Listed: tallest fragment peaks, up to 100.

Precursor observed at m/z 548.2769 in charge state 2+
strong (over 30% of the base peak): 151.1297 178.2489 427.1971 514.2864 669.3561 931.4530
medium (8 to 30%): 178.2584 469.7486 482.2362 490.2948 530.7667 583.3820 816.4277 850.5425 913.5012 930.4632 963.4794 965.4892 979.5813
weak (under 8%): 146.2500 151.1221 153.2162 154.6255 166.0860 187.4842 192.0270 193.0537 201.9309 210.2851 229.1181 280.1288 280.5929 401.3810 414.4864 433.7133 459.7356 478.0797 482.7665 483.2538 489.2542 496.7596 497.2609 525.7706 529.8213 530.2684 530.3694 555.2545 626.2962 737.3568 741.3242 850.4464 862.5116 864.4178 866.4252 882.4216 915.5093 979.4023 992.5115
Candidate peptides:
  QLIDAQFNF: 0.98
Formula: C51H74N12O15 | Calculated mass: 1094.5397 Da | Precursor mass error: -0.4 ppm | Bonds covered: 6 of 8
Peak assignments:
mz,ion
166.09,y1
280.13,y2
427.20,y3
555.25,y4
626.30,y5
669.36,b6
741.32,y6
816.43,b7
930.46,b8
Likely also present: KLLDIPGLEV [z=2] - y5 514.29, b5 583.38, b8 850.54, b9 979.58

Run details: The sample was sourced from Homo sapiens. The sample: strain: JY cell line. Digestion: none; peptides measured without protease treatment. The method of fragmentation was CID.